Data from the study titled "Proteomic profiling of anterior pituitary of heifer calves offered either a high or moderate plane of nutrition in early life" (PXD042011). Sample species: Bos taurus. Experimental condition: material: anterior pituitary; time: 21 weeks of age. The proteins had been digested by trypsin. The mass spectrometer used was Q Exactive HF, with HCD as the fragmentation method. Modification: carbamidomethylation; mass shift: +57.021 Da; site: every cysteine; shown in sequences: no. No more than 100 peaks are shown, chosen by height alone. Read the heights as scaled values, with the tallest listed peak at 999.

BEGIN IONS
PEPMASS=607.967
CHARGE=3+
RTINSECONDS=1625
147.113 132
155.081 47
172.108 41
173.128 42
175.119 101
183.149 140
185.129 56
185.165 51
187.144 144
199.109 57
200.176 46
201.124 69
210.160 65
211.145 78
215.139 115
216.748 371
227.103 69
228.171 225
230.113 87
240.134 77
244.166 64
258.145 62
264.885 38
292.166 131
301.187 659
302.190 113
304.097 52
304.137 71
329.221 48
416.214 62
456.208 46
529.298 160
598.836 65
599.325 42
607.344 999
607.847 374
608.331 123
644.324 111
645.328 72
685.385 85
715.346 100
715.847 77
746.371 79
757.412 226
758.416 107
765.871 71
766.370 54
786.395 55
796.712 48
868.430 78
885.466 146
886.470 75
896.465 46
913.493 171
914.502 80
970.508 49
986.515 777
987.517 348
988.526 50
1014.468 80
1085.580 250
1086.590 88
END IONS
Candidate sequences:
1) YKTPEEEAKEVEVDR [fairly high]
PTMs: none
Chemical formula: C78H124N20O30
Monoisotopic mass: 1820.8792 Da
Cleavages seen: 4 of 14
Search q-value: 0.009
Protein: Collagen alpha-1(XII) chain (COL12A1, F1N401)
Species: Bos taurus
Interpreted peaks: 175.119: y1+ +R | 746.371: y6+ | 715.346: y12++ | 765.871: y13++ +T | 292.166: b2+ +YK | 715.847: y12++ isotope | 766.370: y13++ isotope
Likely co-fragmented peptide: KVTQLDLDGPK [z=2] - 147.113: y1+ | 228.171: b2+ | 244.166: y2+ | 301.187: y3+ | 329.221: b3+ | 416.214: y4+ | 529.298: y5+ | 644.324: y6+ | 757.412: y7+ | 885.466: y8+ | 986.515: y9+ | 1085.580: y10+